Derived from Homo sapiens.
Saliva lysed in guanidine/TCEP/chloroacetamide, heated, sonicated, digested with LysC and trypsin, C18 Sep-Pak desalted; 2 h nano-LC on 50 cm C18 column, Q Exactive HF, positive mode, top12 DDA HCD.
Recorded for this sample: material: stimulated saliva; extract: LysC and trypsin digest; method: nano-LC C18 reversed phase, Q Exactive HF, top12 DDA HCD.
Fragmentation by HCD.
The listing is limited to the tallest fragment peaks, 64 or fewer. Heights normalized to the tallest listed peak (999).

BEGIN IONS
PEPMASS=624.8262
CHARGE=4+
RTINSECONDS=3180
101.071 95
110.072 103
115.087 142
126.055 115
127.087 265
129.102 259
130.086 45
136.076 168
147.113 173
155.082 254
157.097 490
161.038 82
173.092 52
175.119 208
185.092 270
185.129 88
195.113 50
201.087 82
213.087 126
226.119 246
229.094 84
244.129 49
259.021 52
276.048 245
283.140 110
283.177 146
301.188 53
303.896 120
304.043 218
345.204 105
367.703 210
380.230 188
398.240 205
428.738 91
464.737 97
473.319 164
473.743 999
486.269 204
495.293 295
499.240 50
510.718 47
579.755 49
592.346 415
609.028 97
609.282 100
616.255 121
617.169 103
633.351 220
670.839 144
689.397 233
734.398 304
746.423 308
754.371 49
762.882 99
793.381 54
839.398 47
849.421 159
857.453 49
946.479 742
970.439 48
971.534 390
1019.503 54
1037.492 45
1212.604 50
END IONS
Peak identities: 147.113: y1 +K, 301.188: y3 +PG, 398.240: y4 +P, 495.293: y5 +P, 592.346: y6 +P, 689.397: y7 +P, 345.204: y7^2, 746.423: y8 +G, 971.534: y10 +PQ, 486.269: y10^2, 185.092: b2 +SP, 762.882: b16^2, 129.102: y1-H2O, 130.086: y1-NH3, 283.177: y3-H2O, 380.230: y4-H2O, 857.453: y9-NH3, 754.371: b16-NH3^2, 157.097: a2, 229.094: internal GGN, 283.140: internal PQG, 101.071: imm Q
ID: SPPGKPQGPPPQGGNQPQGPPPPPGK at M+1, 0.90
Mods: none
Measured neutral mass: 2495.276 Da (M+1 peak)